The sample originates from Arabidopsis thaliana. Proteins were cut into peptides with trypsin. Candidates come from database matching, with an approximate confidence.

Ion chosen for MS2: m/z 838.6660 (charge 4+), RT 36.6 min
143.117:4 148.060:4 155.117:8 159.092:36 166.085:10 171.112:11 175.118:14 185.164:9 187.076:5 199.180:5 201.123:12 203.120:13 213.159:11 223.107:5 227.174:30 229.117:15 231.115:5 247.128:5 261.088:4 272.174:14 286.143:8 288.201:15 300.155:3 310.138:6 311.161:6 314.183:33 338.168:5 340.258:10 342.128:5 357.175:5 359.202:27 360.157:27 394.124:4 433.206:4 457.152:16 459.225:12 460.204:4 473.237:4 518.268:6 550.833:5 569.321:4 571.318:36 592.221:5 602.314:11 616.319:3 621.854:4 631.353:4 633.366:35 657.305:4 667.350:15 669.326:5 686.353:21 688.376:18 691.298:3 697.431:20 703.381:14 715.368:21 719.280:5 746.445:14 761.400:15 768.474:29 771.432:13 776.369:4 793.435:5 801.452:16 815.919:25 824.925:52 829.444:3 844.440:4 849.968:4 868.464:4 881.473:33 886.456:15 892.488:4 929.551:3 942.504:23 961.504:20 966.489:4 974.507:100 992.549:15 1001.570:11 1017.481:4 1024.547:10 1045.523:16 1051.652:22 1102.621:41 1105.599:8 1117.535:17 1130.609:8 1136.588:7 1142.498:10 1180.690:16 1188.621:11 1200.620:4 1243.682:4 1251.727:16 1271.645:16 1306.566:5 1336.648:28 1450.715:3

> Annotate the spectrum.
159.09 → W immonium
175.12 → y1+
203.12 → a2+
231.12 → b2+
288.20 → y2+
342.13 → internal-PED
357.18 → internal-IQD
360.16 → b3+
394.12 → internal-DDY
457.15 → internal-PEDD
459.23 → b4+
473.24 → internal-MEVI
621.85 → y10++
633.37 → y5+
669.33 → b6-NH3+
686.35 → b6+
703.38 → y11++
719.28 → internal-PEDDYV
746.45 → y6+
815.92 → y13-H2O++
824.93 → y13++
881.47 → y14++
942.50 → y15-CH4SO++
974.51 → y15++
992.55 → y8+
1142.50 → b10+

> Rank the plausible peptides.
VMEVINPEDDYVWIQDYHLM[+15.9949]VLPTFLR [0.99]

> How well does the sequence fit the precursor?
The calculated m/z comes out at 838.6662, for an error of -0.2 ppm.

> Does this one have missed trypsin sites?
There are none.